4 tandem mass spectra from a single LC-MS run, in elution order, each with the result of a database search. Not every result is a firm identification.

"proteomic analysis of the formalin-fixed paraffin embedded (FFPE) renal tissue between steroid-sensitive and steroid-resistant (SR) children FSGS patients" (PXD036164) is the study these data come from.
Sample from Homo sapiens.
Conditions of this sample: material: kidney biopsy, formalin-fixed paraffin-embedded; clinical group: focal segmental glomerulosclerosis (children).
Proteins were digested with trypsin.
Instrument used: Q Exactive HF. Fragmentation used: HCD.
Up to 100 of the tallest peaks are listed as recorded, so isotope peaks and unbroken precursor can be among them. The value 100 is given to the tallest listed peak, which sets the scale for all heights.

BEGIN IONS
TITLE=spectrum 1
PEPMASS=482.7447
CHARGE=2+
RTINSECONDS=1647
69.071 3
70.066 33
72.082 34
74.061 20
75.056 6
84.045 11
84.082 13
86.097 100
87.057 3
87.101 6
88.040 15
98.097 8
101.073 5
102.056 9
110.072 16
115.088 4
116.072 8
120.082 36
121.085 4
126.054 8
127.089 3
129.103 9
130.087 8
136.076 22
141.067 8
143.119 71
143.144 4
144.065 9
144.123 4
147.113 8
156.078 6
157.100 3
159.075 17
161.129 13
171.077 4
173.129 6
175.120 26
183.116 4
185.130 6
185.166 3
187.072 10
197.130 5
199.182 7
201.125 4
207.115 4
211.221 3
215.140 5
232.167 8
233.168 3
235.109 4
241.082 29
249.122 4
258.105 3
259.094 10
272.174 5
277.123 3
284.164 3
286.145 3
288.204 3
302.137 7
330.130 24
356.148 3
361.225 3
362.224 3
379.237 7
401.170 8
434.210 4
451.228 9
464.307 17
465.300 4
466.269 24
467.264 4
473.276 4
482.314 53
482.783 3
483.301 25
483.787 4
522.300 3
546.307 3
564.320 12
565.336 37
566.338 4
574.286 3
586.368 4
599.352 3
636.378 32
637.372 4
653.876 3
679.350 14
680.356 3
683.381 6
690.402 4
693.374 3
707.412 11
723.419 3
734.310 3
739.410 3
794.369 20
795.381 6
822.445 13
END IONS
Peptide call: [+57.0215]-IDDIFER
Conf.: uncertain
Peak identities: E-H2O immonium at 84.045; L/I immonium at 86.097; L/I immonium 13C at 87.101; D immonium at 88.040; E immonium at 102.056; F immonium at 120.082; F immonium 13C at 121.085; a1 at 143.119; a1 13C at 144.123; y1 at 175.120; b2 at 286.145; b3 at 401.170; y3-NH3 at 434.210; y3 at 451.228; y4-H2O at 546.307; y4 at 564.320; y5 at 679.350; y5 13C at 680.356; y6 at 794.369

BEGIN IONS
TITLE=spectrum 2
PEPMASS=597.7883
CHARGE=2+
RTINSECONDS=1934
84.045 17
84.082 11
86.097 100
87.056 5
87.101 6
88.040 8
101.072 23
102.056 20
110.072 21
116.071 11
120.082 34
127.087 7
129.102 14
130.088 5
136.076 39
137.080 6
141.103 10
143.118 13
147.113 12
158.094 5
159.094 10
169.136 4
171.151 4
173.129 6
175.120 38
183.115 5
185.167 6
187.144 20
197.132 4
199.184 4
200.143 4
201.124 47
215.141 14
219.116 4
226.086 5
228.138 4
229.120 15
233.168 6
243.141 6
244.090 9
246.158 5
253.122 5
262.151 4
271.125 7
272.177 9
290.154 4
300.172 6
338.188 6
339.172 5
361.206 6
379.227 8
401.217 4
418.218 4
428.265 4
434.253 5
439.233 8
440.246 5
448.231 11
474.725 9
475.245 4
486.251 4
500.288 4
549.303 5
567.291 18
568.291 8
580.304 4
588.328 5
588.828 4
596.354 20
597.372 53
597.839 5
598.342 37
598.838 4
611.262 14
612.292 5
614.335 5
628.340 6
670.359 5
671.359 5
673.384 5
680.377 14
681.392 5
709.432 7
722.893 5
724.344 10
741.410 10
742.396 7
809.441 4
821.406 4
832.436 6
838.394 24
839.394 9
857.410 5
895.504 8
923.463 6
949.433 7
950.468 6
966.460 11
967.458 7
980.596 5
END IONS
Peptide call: DLQNLM[+31.9898]SWR
Conf.: probable
Modified residues: dioxidation on M6; Precursor mass error: +10.2 ppm
Peak identities: Q-NH3 immonium at 84.045; L/I immonium at 86.097; N immonium at 87.056; L/I immonium 13C at 87.101; a1 at 88.040; Q immonium at 101.072; y1-NH3 at 158.094; W immonium at 159.094; y1 at 175.120; a2 at 201.124; b2 at 229.120; b3-H2O at 339.172; y2 at 361.206; y3 at 448.231; y7-H2O^2 at 474.725; b5-NH3 at 567.291; b5-NH3 13C at 568.291; y4 at 611.262; y5 at 724.344; y6 at 838.394; y6 13C at 839.394; y7-NH3 at 949.433; y7 at 966.460; y7 13C at 967.458

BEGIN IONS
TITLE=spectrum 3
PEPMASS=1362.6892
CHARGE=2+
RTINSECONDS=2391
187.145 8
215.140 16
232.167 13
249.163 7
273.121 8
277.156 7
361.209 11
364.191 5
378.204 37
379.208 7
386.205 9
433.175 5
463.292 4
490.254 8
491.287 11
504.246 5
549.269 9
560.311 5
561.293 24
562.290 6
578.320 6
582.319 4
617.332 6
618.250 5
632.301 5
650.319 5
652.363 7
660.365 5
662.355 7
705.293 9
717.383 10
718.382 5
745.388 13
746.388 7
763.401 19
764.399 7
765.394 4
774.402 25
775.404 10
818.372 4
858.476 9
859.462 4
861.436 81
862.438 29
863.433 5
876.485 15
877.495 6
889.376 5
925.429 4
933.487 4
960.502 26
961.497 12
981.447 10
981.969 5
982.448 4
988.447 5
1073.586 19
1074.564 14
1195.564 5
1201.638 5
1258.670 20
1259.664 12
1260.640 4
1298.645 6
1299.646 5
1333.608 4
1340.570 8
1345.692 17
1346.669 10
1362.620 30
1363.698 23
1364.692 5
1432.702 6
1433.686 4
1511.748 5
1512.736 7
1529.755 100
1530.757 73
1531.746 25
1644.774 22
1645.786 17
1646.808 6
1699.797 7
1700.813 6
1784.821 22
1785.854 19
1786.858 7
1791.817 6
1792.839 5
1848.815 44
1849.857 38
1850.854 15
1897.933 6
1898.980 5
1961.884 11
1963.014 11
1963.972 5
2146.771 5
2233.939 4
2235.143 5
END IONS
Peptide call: TIYISGQIGM[+15.9949]DPSSGQLVSGGVAEEAK[+14.0157]
Conf.: favoured
Also possible: TIYISGQIGM[+15.9949]DPSSGQLVSGGVAEE[+14.0157]AK, outside chance
Positional isomers that this scan does not fully resolve.
Peak identities (top candidate): a2 at 187.145; b2 at 215.140; y2 at 232.167; internal SGQ at 273.121; internal IY at 277.156; y3 at 361.209; b3 at 378.204; b3 13C at 379.208; internal ISGQ at 386.205; internal IGM[+15.9949]D at 433.175; a4 at 463.292; y4 at 490.254; b4 at 491.287; b5-H2O at 560.311; y5 at 561.293; b5 at 578.320; b6-H2O at 617.332; y6 at 660.365; y7 at 717.383; y7 13C at 718.382; b7-H2O at 745.388; b7-H2O 13C at 746.388; b7 at 763.401; b7 13C at 764.399; y8 at 774.402; y8 13C at 775.404; b8-H2O at 858.476; b8-NH3 at 859.462; y9 at 861.436; y9 13C at 862.438; b8 at 876.485; b8 13C at 877.495; b9 at 933.487; y10 at 960.502; y10 13C at 961.497; y11 at 1073.586; b11 at 1195.564; y12 at 1201.638; y13 at 1258.670; y13 13C at 1259.664; y14 at 1345.692; y15 at 1432.702; y16-H2O at 1511.748; y16-NH3 at 1512.736; y16 at 1529.755; y16 13C at 1530.757; y18 at 1791.817; b23 at 2235.143

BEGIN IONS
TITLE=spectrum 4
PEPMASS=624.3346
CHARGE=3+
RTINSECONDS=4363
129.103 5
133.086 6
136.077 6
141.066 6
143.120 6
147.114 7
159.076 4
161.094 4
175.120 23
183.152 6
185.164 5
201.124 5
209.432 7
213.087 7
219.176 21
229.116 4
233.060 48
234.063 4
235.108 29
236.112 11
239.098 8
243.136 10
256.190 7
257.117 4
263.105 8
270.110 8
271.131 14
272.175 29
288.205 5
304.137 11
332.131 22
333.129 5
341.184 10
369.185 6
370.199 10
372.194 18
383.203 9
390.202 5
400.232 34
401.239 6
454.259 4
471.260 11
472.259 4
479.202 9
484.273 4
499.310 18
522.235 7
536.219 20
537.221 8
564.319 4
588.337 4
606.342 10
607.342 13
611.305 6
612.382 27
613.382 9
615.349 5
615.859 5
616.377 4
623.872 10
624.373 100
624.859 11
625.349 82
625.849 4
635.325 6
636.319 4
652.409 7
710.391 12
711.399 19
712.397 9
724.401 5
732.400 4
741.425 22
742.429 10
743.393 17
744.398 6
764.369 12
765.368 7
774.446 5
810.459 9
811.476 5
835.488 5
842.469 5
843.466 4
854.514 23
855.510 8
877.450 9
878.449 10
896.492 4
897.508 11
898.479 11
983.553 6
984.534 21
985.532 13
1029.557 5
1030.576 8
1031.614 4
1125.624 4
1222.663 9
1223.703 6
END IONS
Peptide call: [+27.9949]-GM[+15.9949]VFGIPDGVLELVPQR
Conf.: probable
Modified residues: formylation on the N-terminus and oxidation on M2; Precursor mass error: +8.6 ppm
Peak identities: y1 at 175.120; b2 at 233.060; b2 13C at 234.063; internal PDG at 270.110; a3 at 304.137; b3 at 332.131; y3-NH3 at 383.203; y3 at 400.232; y3 13C at 401.239; b4 at 479.202; y4 at 499.310; b5 at 536.219; b5 13C at 537.221; internal PDGVLE at 611.305; y5 at 612.382; y5 13C at 613.382; y6-NH3 at 724.401; y6 at 741.425; y6 13C at 742.429; y7 at 854.514; y7 13C at 855.510; y10 at 1125.624; y11 at 1222.663